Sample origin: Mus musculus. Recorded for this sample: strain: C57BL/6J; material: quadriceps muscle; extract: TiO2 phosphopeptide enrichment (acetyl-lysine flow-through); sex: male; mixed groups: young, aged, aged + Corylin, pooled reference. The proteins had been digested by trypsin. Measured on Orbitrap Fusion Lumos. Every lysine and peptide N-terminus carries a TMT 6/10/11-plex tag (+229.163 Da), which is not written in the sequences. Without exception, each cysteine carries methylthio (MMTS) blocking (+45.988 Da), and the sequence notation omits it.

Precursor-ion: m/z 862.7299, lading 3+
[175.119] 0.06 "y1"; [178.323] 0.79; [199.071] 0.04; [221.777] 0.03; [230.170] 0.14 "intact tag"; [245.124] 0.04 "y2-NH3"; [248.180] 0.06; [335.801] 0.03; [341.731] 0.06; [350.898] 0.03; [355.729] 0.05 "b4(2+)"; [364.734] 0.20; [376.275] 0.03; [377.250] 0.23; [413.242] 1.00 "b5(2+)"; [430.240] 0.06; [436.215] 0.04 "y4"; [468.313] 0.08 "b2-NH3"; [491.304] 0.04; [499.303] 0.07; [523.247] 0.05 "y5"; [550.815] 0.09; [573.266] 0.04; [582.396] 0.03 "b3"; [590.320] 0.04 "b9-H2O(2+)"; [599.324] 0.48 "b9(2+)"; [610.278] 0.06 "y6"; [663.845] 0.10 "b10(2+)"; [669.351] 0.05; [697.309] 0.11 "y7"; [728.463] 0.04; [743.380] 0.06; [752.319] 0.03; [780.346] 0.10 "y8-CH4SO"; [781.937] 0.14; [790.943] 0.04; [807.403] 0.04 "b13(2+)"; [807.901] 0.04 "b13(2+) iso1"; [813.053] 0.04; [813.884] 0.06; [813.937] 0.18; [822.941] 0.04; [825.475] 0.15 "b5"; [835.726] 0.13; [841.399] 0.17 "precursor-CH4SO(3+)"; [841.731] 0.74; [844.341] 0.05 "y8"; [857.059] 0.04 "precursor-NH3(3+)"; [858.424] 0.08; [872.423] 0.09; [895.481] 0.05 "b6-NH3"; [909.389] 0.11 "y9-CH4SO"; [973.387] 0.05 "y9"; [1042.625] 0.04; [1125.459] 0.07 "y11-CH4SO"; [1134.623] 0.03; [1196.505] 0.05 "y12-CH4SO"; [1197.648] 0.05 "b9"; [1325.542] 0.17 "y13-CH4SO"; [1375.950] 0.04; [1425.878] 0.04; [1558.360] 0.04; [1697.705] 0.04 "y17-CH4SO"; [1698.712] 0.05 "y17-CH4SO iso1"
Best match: VRPQDSIGDEASEEM(ox)SSSSSSR
Est. probability: 0.99
Runners-up: none
Mods: oxidation on M15 | Explained intensity: 49% | Bonds covered: 12 of 21 | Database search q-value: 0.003 | Species: Mus musculus | Termini: one end was not made by the enzyme | Residues whose order the peaks leave open: V1-P3, S6-D9, A11-E13